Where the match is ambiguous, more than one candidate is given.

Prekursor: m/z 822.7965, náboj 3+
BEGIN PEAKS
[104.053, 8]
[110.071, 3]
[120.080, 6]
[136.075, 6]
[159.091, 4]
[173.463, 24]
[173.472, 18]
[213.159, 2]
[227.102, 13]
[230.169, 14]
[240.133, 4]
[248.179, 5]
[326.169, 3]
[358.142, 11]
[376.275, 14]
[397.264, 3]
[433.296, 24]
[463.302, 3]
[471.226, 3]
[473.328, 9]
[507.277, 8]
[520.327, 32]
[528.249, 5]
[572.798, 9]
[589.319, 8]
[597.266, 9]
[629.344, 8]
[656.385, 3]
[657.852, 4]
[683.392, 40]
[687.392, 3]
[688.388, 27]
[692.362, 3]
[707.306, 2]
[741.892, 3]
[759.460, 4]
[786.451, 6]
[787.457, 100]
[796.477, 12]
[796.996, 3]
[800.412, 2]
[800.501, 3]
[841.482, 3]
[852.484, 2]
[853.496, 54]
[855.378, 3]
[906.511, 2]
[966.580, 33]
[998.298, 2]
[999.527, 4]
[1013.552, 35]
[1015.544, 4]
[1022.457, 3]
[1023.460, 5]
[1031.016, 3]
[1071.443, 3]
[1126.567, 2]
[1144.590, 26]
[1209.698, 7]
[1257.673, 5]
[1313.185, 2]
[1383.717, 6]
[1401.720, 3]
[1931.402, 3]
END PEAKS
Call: (+229.16)-DMIVVPEMIGSVIGIYSGK(+229.16)
Confidence: high, 99%
Runners-up: -
Theoretical neutral mass: 2465.3679 Da | Share of listed intensity explained: 73% | Bonds covered: 14 of 18 | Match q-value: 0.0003 | Protein match: 40S ribosomal protein s15-like protein (CTHT_0009120, G0S084) | Protein positions: 90-108 | Order not fixed by the main ion series: D1-I3, P6-E7, G10-S11
Interpreted peaks:
376.275 y1
433.296 y2
520.327 y3
683.392 y4
796.477 y5
853.496 y6
966.580 y7
1209.698 y10
589.319 b3
688.388 b4
787.457 b5
1013.552 b7
1144.590 b8
1257.673 b9
1401.720 b11
1383.717 b11-H2O
759.460 a5
213.159 int. IV
227.102 int. PE
326.169 int. VPE
358.142 int. PEM
471.226 int. PEMI
528.249 int. PEMIG
104.053 Imm-M
136.075 Imm-Y
230.169 intact tag

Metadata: Sample from Thermochaetoides thermophila. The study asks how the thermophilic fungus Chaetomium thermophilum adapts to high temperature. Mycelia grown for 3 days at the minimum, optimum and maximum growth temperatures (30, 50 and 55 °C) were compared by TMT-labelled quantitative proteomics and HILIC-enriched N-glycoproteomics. The enzyme used for digestion was trypsin. Measured on Q Exactive Plus (HCD).